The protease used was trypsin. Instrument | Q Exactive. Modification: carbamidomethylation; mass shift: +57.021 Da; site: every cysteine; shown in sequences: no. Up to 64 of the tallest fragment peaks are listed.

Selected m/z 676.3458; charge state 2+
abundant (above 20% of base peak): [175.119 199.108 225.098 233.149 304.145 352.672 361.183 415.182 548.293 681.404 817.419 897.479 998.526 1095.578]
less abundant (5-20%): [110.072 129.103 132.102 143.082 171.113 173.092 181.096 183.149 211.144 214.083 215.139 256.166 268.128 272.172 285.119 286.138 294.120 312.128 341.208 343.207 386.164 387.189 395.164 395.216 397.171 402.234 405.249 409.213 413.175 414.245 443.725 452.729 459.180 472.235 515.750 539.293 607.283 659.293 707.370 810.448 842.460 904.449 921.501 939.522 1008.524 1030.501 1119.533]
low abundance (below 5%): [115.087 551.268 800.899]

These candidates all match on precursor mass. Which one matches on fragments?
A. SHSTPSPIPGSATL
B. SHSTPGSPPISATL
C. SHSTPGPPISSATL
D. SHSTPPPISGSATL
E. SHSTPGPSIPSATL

The answer is D, SHSTPPPISGSATL. Matched b and y fragment ions: 10 for A, 8 for B, 8 for C, 14 for D and 8 for E.

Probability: 99%
Identified fragments: 110.072 immonium H, 132.102 y1, 215.139 y2-H2O, 225.098 b2, 233.149 y2, 268.128 int STP-H2O, 286.138 int STP, 294.120 b3-H2O, 312.128 b3, 352.672 b7²⁺, 395.164 b4-H2O, 405.249 int PPPI, 409.213 b8²⁺, 413.175 b4, 443.725 b9-H2O²⁺, 452.729 b9²⁺, 472.235 b10-H2O²⁺, 515.750 b11-H2O²⁺, 551.268 b12-H2O²⁺, 607.283 b6, 817.419 b8, 842.460 y9, 904.449 b9, 921.501 y10-H2O, 939.522 y10, 1030.501 b11-H2O, 1119.533 b12
Looks chimeric with: AALPTSEPAVAAPR (2+), giving 143.082 b2, 175.119 y1, 256.166 b3, 272.172 y2, 343.207 y3, 414.245 y4, 681.404 y7, 810.448 y8, 897.479 y9, 998.526 y10, 1095.578 y11